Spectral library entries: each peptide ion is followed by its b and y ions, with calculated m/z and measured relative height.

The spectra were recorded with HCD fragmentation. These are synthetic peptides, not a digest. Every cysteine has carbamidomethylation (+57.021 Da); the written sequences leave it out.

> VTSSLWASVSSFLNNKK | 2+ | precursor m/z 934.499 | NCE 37
201.123=999 (b2);
937.510=939 (y8);
1194.648=919 (y11);
1123.611=799 (y10);
503.294=789 (y4);
1380.727=639 (y12);
616.378=529 (y5);
389.251=420 (y3);
850.478=400 (y7);
1036.579=350 (y9);
674.351=280 (b6);
375.187=250 (b4);
275.208=240 (y2);
488.271=220 (b5);
763.446=210 (y6);
745.388=140 (b7);
147.113=110 (y1);
288.155=100 (b3)

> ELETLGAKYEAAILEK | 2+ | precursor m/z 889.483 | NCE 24
1192.657=999 (y11);
389.239=759 (y3);
703.898=669 (y13^2);
936.504=569 (y8);
768.419=539 (y14^2);
276.155=500 (y2);
1389.726=420 (b13);
147.113=400 (y1);
1064.599=390 (y9);
638.825=330 (b12^2);
714.367=330 (b7);
695.367=250 (b13^2);
1135.636=250 (y10);
243.134=160 (b2);
586.308=140 (b5);
644.398=140 (y6);
653.374=140 (y12^2);
372.177=130 (b3);
502.324=130 (y4);
1276.642=130 (b12);
1305.741=130 (y12);
473.224=100 (b4)

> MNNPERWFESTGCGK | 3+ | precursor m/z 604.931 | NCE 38
204.134=999 (y2);
727.330=849 (y12^2);
246.091=799 (b2);
421.186=739 (y4);
609.266=639 (y6);
364.165=579 (y3);
147.113=559 (y1);
522.234=370 (y5);
738.309=330 (y7);
784.352=260 (y13^2);
841.373=200 (y14^2);
360.134=180 (b3);
885.377=180 (y8);
614.282=160 (y10^2);
742.330=120 (b6);
1071.456=120 (y9);
725.314=90 (b12^2);
928.409=80 (b7);
1204.520=70 (b9);
678.804=60 (y11^2);
443.192=40 (y8^2)

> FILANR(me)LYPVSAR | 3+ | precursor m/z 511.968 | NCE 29
637.372=999 (y11^2);
580.830=180 (y10^2);
529.309=90 (y5);
693.914=90 (y12^2);
261.160=70 (b2);
545.312=30 (y9^2);
265.158=20 (y5^2);
692.373=20 (y6);
175.119=10 (y1);
805.457=10 (y7);
842.525=10 (b7)

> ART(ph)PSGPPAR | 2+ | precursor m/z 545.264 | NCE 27
681.368=999 (y7);
409.160=679 (b3);
175.119=70 (y1);
440.262=70 (y4);
497.283=60 (y5);
915.408=50 (b9);
228.146=40 (b2);
584.315=30 (y6);
593.244=30 (b5);
650.266=30 (b6);
246.156=20 (y2);
844.371=20 (b8);
862.382=20 (y8)

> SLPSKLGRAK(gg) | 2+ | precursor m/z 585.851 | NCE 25
485.793=999 (y8^2);
970.579=120 (y8);
658.399=90 (y5);
545.315=70 (y4);
201.123=40 (b2);
873.526=30 (y7);
542.335=20 (y9^2);
626.387=20 (b6);
786.494=20 (y6);
261.156=10 (y1);
332.193=10 (y2);
393.751=10 (y6^2);
513.303=10 (b5);
839.510=10 (b8)

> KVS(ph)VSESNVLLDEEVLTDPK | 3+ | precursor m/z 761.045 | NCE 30
1045.505=999 (y9);
244.166=949 (y2);
1010.455=839 (b9);
911.387=829 (b8);
1158.589=749 (y10);
1123.539=390 (b10);
573.324=360 (y5);
801.435=320 (y7);
930.478=290 (y8);
460.240=280 (y4);
505.731=280 (b9^2);
1271.673=230 (y11);
672.393=220 (y6);
359.193=190 (y3);
710.312=150 (b6);
1236.624=140 (b11);
147.113=110 (y1);
676.329=100 (b12^2);
494.237=90 (b4);
1027.482=90 (y18^2);
456.197=70 (b8^2);
618.815=70 (b11^2);
1019.485=70 (b18^2);
562.273=50 (b10^2);
854.906=50 (b15^2)

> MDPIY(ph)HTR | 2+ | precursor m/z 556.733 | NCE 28
433.700=999 (y6^2);
866.392=180 (y6);
656.255=120 (y4);
491.213=80 (y7^2);
769.339=60 (y5);
247.075=50 (b2);
413.226=30 (y3);
981.419=30 (y7);
175.119=20 (y1);
344.127=20 (b3);
385.173=20 (y5^2);
276.167=10 (y2)

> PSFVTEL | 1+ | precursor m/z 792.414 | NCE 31
332.160=999 (b3);
431.229=340 (b4);
185.092=210 (b2);
362.192=120 (y3);
661.319=120 (b6);
532.277=100 (b5)

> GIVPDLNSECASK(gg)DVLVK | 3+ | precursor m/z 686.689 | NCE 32
894.943=999 (y15^2);
171.113=729 (b2);
147.113=340 (y1);
902.531=340 (y7);
1133.598=290 (y9);
246.181=270 (y2);
359.265=250 (y3);
973.568=240 (y8);
270.181=220 (b3);
458.334=210 (y4);
1349.673=210 (y11);
573.361=160 (y5);
1262.641=140 (y10);
788.904=130 (y13^2);
815.499=130 (y6);
1463.716=130 (y12);
846.417=120 (y14^2);
732.362=90 (y12^2);
944.478=90 (y16^2);
675.340=70 (y11^2);
567.303=60 (y9^2);
631.824=40 (y10^2);
451.769=30 (y7^2);
408.253=20 (y6^2);
487.287=20 (y8^2);
743.354=20 (b13^2);
1576.800=20 (y13)

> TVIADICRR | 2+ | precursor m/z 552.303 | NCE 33
302.671=999 (y4^2);
201.123=789 (b2);
175.119=509 (y1);
452.245=490 (y7^2);
790.399=230 (y6);
604.335=210 (y4);
903.483=200 (y7);
501.779=160 (y8^2);
314.207=140 (b3);
929.487=110 (b8);
395.703=100 (y6^2);
719.362=90 (y5);
360.185=70 (y5^2);
500.271=70 (b5)

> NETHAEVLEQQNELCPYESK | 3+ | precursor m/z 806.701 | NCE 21
623.304=999 (y5);
761.842=729 (b13^2);
783.334=719 (y6);
896.418=490 (y7);
234.145=390 (y2);
898.399=360 (b15^2);
894.432=350 (b8);
781.348=320 (b7);
1023.474=310 (b9);
1139.504=310 (y9);
818.384=290 (b14^2);
640.299=230 (b11^2);
762.835=220 (y12^2);
1025.461=220 (y8);
697.321=200 (b12^2);
698.314=190 (y11^2);
576.270=180 (b10^2);
512.241=170 (b9^2);
1151.533=150 (b10);
363.187=140 (y3);
819.377=120 (y13^2);
634.285=110 (y10^2);
1092.979=110 (b18^2);
682.279=100 (b6);
1267.562=90 (y10);
1152.526=80 (y19^2);
244.093=70 (b2);
570.255=70 (y9^2);
1279.591=70 (b11);
1028.458=60 (b17^2);
147.113=50 (y1);
392.171=40 (y6^2);
447.719=30 (b8^2);
448.713=30 (y7^2);
482.199=30 (b4);
513.234=30 (y8^2);
553.237=30 (b5);
1136.495=30 (b19^2);
1395.621=30 (y11);
391.177=20 (b7^2);
526.251=20 (y4);
1522.677=20 (b13);
1524.663=20 (y12);
1635.761=20 (b14);
1795.792=20 (b15);
1393.634=10 (b12)

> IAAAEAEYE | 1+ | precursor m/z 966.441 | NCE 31
256.166=999 (b3);
456.245=889 (b5);
311.124=779 (y2);
527.282=629 (b6);
327.203=599 (b4);
656.325=450 (b7);
185.128=440 (b2);
148.060=170 (y1);
819.388=120 (b8)

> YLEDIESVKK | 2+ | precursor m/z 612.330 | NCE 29
947.504=999 (y8);
277.155=340 (b2);
818.462=290 (y7);
530.798=170 (y9^2);
1060.589=150 (y9);
703.435=120 (y6);
590.351=110 (y5);
461.308=90 (y4);
474.256=90 (y8^2);
275.208=80 (y2);
521.224=60 (b4);
147.113=50 (y1);
406.197=50 (b3);
374.276=20 (y3);
634.308=20 (b5)